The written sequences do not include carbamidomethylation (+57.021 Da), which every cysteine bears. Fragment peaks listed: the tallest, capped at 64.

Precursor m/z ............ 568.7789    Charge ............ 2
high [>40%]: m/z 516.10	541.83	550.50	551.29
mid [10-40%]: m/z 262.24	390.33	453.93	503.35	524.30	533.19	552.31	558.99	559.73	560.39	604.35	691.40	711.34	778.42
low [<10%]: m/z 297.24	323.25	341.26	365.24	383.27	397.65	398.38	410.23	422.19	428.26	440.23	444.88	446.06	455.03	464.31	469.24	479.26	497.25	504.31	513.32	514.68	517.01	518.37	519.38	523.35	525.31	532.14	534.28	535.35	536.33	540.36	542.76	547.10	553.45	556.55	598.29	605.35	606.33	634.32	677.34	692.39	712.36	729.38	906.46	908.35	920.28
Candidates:
1. ETQSSTLQSR | 0.99
Elemental formula: C44H77N15O20
Calculated mass: 1135.5469 Da
Mass error: -3.2 ppm
Explained intensity: 29%
Bond coverage: 7 of 9
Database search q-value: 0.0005
Measured neutral mass: 1135.543 Da
Stretches of unproven order: E1-T2, S9-R10
Fragment ions: 262.24 -> y2, 341.26 -> b3-H2O, 390.33 -> y3, 428.26 -> b4-H2O, 453.93 -> y8 2+, 503.35 -> y4, 533.19 -> b5, 534.28 -> b5 iso1, 559.73 -> precursor-H2O 2+, 604.35 -> y5, 605.35 -> y5 iso1, 634.32 -> b6, 691.40 -> y6, 692.39 -> y6 iso1, 729.38 -> b7-H2O, 778.42 -> y7, 906.46 -> y8

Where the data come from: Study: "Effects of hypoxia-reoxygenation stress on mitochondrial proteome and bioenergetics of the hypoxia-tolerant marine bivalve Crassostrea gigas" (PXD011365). Sample species: Magallana gigas. Peptides were produced with trypsin as the protease. Fragment masses are of low resolution, good to about 0.5 m/z.